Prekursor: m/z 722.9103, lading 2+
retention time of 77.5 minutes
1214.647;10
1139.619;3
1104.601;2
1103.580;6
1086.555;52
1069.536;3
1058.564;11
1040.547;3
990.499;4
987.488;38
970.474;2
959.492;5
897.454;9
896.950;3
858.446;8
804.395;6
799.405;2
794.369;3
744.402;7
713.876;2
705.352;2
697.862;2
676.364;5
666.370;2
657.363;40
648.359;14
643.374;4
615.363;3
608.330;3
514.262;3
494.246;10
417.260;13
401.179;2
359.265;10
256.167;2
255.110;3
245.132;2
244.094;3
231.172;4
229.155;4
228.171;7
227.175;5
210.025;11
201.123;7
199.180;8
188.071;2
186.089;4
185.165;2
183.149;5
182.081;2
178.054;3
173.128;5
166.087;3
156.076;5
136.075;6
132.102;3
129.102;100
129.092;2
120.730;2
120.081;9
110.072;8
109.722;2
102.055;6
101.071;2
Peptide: RFLPTENEVKVL
Probability: 0.99
Modifications: none; Chemical formula: C66H109N17O19; Calculated monoisotopic mass: 1443.8086 Da; Error: -1.7 ppm; Matched intensity: 49%; Bonds covered: 8 of 11; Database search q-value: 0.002; Protein's organism: Homo sapiens; Observed mass: 1443.806 Da; Termini: one end was not made by the enzyme
Peak labels: 102.055 is imm. E, 120.081 is imm. F, 132.102 is y1, 228.171 is int VK, 231.172 is y2, 244.094 is int EN, 359.265 is y3, 417.260 is b3, 494.246 is b8++, 615.363 is b5, 648.359 is b11-H2O++, 657.363 is b11++, 744.402 is b6, 858.446 is b7, 959.492 is a8, 987.488 is b8, 1058.564 is a9, 1069.536 is b9-NH3, 1086.555 is b9, 1214.647 is b10

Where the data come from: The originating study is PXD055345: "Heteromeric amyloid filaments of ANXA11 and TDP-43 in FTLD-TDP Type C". Organism of origin: Homo sapiens. Sample details: material: prefrontal cortex, sarkosyl-insoluble filament extract; clinical group: FTLD-TDP type C; extract: sarkosyl-insoluble, chymotrypsin digest; fraction: 4. Digestion: chymotrypsin. MS2 spectra: HCD, acquired on Q Exactive Plus.